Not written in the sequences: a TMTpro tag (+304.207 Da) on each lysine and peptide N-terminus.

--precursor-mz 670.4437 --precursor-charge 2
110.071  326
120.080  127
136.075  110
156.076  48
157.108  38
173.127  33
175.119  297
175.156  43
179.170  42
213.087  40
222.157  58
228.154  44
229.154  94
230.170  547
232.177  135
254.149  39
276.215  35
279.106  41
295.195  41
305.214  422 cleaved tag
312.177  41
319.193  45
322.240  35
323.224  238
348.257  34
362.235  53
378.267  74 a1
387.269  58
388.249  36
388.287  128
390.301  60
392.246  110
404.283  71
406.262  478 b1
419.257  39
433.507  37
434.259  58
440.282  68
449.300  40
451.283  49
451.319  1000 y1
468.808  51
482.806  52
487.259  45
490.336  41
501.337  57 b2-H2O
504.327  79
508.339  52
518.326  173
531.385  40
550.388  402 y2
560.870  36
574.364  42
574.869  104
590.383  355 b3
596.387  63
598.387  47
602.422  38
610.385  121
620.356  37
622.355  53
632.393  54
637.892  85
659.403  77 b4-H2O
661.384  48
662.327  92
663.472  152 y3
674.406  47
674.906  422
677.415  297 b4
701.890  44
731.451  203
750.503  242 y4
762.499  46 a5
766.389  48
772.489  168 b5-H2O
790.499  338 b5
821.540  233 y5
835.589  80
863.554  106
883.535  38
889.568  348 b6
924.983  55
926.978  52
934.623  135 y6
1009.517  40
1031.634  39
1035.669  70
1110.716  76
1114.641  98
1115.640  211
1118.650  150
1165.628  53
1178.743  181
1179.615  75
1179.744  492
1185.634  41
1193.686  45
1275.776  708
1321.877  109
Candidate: TIASLVK
Chance of being right: 0.98
Alternative assignments: none found
Elemental formula: C49[13C]14H112N10[15N]4O16
Monoisotopic mass: 1338.8732 Da
Precursor error: -0.2 ppm
Intensity explained: 37%
Cleavages seen: 6 of 6
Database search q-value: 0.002
Neutral mass: 1338.873 Da
Order taken from the database: none

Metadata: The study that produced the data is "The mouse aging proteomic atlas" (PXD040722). The biological source of the sample is Mus musculus. Sample conditions: strain: C57BL/6J; genotype: wild type; mixed in run: ages 6, 15, 24 and 30 months. Proteins were subjected to digestion with trypsin. Tandem mass spectra were obtained on Orbitrap Fusion Lumos.